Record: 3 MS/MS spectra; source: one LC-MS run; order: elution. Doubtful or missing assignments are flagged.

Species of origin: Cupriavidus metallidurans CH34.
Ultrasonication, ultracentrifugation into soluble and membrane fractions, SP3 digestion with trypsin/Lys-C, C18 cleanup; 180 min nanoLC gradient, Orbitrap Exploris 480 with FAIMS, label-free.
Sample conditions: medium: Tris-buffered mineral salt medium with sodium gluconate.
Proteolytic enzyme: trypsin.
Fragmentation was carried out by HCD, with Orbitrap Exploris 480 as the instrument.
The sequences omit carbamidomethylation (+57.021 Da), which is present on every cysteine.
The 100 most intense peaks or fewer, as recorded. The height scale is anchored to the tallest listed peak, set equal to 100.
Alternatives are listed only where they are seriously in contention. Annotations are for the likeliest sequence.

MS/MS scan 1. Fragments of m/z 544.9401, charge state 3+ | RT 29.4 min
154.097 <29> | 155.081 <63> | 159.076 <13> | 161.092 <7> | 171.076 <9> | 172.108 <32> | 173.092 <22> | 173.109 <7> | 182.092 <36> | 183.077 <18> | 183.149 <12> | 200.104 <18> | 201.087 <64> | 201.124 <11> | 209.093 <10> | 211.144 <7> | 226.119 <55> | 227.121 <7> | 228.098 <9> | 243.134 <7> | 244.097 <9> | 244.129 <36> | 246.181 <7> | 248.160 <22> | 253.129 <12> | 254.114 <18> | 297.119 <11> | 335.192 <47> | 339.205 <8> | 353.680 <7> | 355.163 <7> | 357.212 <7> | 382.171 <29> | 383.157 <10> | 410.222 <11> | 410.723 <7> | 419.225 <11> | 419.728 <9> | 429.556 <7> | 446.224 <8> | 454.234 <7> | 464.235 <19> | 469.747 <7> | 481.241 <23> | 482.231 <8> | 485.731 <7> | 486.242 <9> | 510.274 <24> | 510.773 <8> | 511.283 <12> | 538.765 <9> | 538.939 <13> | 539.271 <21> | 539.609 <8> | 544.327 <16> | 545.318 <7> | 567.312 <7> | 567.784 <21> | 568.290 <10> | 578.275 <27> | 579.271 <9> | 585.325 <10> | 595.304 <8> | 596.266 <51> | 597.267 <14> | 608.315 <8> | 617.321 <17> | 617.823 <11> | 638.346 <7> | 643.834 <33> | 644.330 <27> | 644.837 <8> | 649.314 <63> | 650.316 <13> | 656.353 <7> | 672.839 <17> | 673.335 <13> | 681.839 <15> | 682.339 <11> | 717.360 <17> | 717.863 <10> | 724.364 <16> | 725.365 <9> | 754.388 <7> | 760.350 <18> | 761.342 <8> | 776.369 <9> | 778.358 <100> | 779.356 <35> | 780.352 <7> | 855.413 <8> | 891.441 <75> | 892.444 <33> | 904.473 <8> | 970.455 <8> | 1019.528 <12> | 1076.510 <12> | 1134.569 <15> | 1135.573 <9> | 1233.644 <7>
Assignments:
- y2, 248.160
- y3, 335.192
- y4, 464.235
- y5, 578.275
- y6, 649.314
- y7, 778.358
- y8, 891.441
- y8++, 446.224
- y9, 1019.528
- y9++, 510.274
- y10, 1134.569
- y10++, 567.784
- y11, 1233.644
- y11++, 617.321
- y12++, 681.839
- y13++, 717.360
- b2, 200.104
- y7-H2O, 760.350
- y7-NH3, 761.342
- y11-H2O++, 608.315
- y12-H2O++, 672.839
- b2-H2O, 182.092
- b2-NH3, 183.077
- b3-H2O, 253.129
- b3-NH3, 254.114
- b4-H2O, 382.171
- b4-NH3, 383.157
- b5-H2O, 481.241
- b5-NH3, 482.231
- b6-H2O, 596.266
- b7-H2O, 724.364
- b8-H2O++, 419.225
- a2, 172.108
- p-H2O+++, 538.939
- p-NH3+++, 539.271
- int. AE-CO, 173.092
- int. AE, 201.087
- int. LE, 243.134
- int. DK, 244.129
- int. DKL, 357.212
- a2 isotope, 173.109
- b8-H2O++ isotope, 419.728
- y9++ isotope, 510.773
- p-NH3+++ isotope, 539.609
- y10++ isotope, 568.290
- b6-H2O isotope, 597.267
- y11++ isotope, 617.823
- y6 isotope, 650.316
- y12++ isotope, 682.339
- y13++ isotope, 717.863
- b7-H2O isotope, 725.365
- y7 isotope, 779.356
- y7 2nd isotope, 780.352
- y8 isotope, 892.444
- y10 isotope, 1135.573
Top hit: QAAEVDKLEANESTK (0.99)

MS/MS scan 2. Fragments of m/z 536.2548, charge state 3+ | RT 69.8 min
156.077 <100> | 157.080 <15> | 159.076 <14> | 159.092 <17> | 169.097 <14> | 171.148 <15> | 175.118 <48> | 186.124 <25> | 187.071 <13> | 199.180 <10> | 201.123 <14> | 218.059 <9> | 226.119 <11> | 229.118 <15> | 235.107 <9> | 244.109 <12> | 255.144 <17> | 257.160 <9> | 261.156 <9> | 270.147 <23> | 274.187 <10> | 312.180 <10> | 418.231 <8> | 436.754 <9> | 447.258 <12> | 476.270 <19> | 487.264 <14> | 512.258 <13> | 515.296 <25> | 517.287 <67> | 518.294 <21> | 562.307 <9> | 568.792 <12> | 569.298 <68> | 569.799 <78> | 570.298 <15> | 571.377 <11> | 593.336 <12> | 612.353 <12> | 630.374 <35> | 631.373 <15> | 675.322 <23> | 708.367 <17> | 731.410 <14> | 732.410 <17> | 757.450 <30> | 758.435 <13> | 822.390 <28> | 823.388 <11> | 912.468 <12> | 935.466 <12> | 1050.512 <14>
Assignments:
- y1, 175.118
- y2, 312.180
- y4, 512.258
- y5, 675.322
- y6, 822.390
- y7, 935.466
- y8, 1050.512
- b2, 229.118
- a2, 201.123
- y6 isotope, 823.388
Top hit: LDAEQDIFYAEHR (0.99)

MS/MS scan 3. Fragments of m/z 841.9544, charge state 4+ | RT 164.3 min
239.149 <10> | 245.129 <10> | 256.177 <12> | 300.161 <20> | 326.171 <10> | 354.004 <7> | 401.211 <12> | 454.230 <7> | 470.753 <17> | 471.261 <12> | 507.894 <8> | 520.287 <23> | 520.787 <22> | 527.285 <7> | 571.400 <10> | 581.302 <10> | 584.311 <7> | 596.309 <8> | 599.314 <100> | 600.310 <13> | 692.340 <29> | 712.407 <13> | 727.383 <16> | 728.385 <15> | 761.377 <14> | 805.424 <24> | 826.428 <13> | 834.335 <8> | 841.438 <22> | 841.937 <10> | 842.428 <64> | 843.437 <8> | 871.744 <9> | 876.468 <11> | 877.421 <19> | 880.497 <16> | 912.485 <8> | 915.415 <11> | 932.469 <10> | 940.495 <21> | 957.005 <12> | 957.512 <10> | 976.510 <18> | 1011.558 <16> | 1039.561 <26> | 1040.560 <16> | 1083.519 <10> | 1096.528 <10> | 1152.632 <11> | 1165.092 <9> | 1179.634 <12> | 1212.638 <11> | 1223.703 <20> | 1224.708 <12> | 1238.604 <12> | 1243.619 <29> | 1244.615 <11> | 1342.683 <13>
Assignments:
- b2, 256.177
- b6, 727.383
- b8, 940.495
- b8++, 470.753
- b9, 1039.561
- b9++, 520.287
- b10, 1152.632
- y9-H2O, 912.485
- y10-H2O, 1011.558
- y15-NH3++, 805.424
- b2-NH3, 239.149
- b5-NH3, 596.309
- b9++ isotope, 520.787
- b9 isotope, 1040.560
Top hit: VRPPYNVNVLTEATALFALEHVAVLDDQAAK (0.60)